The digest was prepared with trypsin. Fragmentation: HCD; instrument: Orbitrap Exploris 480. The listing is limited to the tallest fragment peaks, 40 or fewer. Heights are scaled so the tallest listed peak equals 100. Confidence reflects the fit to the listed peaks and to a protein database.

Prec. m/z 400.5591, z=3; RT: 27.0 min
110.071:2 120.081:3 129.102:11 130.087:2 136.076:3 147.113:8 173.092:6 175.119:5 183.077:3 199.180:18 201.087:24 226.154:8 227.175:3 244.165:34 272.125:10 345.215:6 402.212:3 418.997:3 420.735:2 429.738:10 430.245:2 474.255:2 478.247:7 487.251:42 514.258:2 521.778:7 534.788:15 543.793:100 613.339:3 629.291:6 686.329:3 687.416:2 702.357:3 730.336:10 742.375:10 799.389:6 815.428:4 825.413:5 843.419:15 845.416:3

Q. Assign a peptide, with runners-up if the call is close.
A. ILDREVETPK (0.99)

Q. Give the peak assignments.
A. 543.793 (y9^2+), 487.251 (y8^2+), 244.165 (y2), 199.180 (a2), 534.788 (y9-H2O^2+), 129.102 (y1-H2O), 429.738 (y7^2+), 226.154 (y2-H2O), 147.113 (y1), 478.247 (y8-H2O^2+), 345.215 (y3), 227.175 (b2), 130.087 (y1-NH3), 514.258 (int. LDRE), 420.735 (y7-H2O^2+), 474.255 (y4)

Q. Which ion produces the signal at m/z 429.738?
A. That's y7^2+ at m/z 429.738, in other words the last 7 residues (REVETPK), charge 2+.